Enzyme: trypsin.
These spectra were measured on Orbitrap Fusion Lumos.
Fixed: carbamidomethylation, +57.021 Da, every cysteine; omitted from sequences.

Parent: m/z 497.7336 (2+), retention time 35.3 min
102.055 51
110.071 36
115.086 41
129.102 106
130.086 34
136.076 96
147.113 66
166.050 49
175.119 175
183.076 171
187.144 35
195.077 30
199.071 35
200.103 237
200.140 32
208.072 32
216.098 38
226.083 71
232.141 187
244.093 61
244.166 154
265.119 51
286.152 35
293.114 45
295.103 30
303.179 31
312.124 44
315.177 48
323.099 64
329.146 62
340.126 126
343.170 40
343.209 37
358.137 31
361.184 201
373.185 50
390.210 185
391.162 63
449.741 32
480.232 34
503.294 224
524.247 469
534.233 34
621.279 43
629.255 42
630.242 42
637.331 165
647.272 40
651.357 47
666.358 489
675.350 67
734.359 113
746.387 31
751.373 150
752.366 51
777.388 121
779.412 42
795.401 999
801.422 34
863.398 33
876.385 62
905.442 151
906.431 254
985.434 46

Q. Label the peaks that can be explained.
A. 175.12: y1+; 232.14: y2+; 361.18: y3+; 524.25: y4+; 637.33: y5+; 751.37: y6+; 244.09: b2+; 358.14: b3+; 343.17: y3-H2O+; 226.08: b2-H2O+; 340.13: b3-H2O+; 102.06: a1+; 216.10: a2+; 136.08: immonium Y

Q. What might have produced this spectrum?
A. ENNLYEGR, probability 0.99

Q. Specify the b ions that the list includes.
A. b2 and b3.

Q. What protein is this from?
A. Uncharacterized protein (g.43786, A0A1B6FBW4, Cuerna arida), residues 728 to 735.

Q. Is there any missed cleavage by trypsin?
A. Zero.